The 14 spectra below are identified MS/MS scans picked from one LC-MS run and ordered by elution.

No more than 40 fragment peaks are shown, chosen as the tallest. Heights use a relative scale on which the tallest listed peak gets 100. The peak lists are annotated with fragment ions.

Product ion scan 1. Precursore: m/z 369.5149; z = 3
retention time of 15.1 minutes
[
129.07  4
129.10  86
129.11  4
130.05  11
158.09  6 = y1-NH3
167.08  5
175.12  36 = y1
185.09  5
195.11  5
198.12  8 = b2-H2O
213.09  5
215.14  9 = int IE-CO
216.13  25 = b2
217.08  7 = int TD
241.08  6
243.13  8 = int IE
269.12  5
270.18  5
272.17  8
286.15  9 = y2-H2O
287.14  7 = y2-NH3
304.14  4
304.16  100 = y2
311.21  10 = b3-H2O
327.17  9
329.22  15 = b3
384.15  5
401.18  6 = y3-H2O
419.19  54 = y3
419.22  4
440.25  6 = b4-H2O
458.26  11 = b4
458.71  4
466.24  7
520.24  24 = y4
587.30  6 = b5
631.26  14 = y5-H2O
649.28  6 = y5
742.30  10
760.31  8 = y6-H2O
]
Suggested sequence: SKIEETDER - 0.99

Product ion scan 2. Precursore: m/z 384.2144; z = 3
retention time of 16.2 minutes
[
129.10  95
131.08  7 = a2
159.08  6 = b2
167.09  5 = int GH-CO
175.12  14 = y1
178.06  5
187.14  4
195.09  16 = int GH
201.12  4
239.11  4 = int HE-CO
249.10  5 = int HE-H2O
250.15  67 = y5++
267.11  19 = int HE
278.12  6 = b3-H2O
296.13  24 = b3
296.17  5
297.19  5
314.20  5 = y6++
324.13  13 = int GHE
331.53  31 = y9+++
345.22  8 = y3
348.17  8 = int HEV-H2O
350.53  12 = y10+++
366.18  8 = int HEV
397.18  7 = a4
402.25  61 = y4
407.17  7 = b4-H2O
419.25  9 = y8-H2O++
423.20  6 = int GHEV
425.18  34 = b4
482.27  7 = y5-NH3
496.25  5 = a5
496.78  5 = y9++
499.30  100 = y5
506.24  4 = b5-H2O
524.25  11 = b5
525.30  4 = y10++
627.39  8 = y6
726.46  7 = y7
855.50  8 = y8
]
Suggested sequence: TGHEVKPGGIR - 0.99

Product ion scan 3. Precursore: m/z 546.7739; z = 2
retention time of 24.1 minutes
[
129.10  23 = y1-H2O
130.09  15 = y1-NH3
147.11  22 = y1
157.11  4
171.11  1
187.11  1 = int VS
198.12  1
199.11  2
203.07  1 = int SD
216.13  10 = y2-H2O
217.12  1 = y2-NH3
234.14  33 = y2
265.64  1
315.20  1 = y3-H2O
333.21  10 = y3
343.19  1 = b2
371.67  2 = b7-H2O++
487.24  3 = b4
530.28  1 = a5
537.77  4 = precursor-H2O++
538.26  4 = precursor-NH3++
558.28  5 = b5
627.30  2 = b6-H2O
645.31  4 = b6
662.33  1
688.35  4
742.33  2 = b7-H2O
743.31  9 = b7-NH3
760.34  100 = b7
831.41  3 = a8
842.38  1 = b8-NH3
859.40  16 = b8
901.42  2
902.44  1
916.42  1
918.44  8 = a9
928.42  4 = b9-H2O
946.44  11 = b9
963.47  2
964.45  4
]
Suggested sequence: RWSGASDVSK - 0.99

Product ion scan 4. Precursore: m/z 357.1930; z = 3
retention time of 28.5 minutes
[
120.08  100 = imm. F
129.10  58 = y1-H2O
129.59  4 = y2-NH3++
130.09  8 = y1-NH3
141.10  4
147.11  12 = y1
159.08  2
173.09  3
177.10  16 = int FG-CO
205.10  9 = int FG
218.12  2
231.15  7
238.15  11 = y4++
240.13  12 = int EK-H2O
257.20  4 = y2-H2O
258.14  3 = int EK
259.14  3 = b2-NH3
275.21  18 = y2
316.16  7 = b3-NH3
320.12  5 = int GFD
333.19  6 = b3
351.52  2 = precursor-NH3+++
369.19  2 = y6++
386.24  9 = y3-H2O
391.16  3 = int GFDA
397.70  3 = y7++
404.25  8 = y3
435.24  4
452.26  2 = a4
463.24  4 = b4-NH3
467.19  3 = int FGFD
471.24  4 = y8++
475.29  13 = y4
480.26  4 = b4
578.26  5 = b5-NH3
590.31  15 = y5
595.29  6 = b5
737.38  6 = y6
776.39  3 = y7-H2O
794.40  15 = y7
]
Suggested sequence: KFGFDAEKK - 0.99

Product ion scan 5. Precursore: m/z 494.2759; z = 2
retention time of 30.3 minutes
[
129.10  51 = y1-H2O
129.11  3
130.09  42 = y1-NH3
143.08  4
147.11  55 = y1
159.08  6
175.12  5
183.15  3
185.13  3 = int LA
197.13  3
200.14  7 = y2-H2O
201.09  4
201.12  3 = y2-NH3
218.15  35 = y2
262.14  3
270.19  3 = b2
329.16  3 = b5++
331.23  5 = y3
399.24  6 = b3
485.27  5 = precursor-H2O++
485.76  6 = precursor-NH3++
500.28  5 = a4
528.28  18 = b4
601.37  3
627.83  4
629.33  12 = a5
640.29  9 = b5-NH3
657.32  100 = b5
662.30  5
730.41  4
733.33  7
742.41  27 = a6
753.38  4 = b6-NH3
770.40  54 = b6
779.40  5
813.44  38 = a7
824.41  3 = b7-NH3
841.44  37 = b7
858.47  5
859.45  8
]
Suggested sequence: RLEEELAK - 0.99

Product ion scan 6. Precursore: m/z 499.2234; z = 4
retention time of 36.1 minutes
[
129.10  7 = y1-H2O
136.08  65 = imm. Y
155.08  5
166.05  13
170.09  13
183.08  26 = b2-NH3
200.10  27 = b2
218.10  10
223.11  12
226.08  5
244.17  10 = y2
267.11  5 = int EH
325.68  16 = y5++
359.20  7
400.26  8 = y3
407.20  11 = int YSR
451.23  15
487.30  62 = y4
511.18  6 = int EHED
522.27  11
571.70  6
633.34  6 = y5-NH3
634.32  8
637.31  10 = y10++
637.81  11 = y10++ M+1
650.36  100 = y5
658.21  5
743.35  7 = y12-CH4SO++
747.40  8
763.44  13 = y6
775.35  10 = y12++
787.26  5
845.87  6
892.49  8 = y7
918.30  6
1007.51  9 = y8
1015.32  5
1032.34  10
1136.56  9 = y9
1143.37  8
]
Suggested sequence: AQNMM[+15.9949]EHEDEIYSRPK - 0.90 / AQNM[+15.9949]MEHEDEIYSRPK - 0.05

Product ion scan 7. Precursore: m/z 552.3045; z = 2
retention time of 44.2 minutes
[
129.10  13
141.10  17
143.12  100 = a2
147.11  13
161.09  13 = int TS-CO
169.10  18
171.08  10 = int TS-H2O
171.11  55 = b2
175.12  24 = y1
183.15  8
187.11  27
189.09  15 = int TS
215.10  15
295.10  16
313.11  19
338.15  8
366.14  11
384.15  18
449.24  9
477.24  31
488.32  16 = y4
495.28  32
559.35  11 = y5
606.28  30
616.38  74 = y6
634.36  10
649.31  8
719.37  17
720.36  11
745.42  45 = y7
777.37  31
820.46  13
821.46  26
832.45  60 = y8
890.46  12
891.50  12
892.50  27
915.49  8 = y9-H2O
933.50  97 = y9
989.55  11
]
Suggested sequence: AVTSEGATLVR - 0.99
Likely co-fragmented peptide: DVIGAAETGSGK (2+), giving y1 147.11, b2 215.10, y5 449.24, y7 649.31, y9 777.37, y10 890.46

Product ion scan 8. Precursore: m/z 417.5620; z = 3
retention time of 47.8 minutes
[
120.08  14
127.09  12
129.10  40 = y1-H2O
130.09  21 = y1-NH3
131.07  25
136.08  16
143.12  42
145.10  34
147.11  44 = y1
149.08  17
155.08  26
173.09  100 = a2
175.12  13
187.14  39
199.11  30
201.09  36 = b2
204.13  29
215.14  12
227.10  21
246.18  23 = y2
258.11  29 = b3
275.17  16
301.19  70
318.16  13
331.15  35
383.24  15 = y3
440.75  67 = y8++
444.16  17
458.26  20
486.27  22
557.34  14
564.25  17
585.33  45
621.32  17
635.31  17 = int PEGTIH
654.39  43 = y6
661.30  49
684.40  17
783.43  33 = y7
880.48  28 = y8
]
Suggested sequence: AEGLPEGTIHVK - 0.99
Likely co-fragmented peptide: RESLVVAPVPGK (3+), giving y2 204.13, y3 301.19, b4 486.27, b5 585.33, b6 684.40

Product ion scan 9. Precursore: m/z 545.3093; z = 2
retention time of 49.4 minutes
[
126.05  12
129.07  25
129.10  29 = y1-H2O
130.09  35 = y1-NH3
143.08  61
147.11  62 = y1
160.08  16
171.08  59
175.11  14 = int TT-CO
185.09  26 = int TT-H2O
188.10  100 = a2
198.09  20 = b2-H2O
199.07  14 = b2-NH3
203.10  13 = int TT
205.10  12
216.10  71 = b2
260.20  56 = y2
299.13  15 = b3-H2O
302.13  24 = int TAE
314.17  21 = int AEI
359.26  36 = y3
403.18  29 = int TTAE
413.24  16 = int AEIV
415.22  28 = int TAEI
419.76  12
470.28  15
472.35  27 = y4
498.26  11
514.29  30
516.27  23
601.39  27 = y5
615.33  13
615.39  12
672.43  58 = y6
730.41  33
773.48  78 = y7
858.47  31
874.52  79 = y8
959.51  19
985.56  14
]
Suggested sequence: NTTTAEIVIK - 0.99

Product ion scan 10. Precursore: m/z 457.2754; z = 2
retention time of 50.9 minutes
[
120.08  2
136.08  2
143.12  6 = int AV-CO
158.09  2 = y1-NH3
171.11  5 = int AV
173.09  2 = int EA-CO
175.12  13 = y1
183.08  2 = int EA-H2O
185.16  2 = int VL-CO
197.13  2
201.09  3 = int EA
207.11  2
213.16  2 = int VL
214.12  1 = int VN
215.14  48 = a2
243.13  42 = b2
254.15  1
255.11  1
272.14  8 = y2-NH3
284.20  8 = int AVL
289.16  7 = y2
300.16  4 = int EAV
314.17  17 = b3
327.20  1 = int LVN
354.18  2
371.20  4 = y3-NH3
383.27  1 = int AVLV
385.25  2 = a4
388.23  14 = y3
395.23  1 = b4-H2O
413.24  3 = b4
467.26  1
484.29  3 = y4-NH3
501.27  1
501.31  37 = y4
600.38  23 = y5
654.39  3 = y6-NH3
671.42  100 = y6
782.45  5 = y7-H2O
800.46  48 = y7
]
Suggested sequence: IEAVLVNR - 0.99

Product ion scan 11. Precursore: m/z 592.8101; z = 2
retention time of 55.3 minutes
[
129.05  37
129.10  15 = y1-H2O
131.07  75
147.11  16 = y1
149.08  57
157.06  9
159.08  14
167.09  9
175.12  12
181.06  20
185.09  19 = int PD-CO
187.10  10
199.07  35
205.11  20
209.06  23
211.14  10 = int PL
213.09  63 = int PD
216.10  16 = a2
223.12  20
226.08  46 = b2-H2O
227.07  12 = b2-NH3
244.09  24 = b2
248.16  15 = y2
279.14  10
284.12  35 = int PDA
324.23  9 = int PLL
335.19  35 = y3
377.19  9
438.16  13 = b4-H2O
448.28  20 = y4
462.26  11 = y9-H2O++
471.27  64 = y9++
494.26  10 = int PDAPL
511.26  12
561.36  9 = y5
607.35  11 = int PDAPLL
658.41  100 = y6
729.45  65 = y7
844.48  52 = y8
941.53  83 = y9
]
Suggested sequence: ENPDAPLLSTK - 0.99

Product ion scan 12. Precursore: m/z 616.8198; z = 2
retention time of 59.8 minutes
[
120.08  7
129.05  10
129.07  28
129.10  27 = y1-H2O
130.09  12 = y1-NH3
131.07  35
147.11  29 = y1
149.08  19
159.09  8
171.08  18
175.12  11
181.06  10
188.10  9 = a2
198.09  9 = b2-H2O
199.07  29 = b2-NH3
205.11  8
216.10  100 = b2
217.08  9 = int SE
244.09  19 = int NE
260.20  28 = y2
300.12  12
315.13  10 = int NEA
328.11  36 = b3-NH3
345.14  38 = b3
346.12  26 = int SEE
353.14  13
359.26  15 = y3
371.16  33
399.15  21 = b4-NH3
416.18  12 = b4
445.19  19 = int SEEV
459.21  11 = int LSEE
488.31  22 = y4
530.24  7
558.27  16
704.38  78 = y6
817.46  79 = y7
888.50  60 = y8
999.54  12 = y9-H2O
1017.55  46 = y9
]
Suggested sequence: TNEALSEEVLK - 0.99

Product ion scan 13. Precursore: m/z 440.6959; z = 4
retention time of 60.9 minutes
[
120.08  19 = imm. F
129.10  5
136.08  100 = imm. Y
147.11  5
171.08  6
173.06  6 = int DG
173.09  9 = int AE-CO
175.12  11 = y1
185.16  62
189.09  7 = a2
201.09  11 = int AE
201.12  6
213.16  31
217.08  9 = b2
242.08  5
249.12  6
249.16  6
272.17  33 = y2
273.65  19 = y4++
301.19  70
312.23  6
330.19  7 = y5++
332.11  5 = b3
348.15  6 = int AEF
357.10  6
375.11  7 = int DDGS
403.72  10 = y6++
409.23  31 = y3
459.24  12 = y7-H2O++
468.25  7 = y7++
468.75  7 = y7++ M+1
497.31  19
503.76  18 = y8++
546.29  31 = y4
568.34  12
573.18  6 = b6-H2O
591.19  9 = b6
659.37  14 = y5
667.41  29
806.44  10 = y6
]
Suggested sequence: TDDGSDYAEFLHHPR - 0.99

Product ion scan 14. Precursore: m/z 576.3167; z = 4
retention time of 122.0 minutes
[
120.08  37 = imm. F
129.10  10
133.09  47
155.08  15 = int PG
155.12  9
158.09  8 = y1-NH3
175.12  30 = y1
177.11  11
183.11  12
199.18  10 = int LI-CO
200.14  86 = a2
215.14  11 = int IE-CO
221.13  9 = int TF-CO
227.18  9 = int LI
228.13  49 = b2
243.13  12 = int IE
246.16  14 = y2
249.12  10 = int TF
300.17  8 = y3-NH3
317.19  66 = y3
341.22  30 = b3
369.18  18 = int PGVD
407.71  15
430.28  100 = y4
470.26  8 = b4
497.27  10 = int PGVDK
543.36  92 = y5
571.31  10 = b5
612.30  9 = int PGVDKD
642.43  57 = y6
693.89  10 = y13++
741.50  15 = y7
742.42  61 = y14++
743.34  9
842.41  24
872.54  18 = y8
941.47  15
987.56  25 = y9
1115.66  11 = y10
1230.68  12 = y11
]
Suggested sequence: NLIETFTPGVDKDMVVLLAAR - 0.99

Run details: The sample was obtained from Marchantia polymorpha. Proteins were subjected to digestion with trypsin. Instrument: Orbitrap Exploris 480; fragmentation: HCD.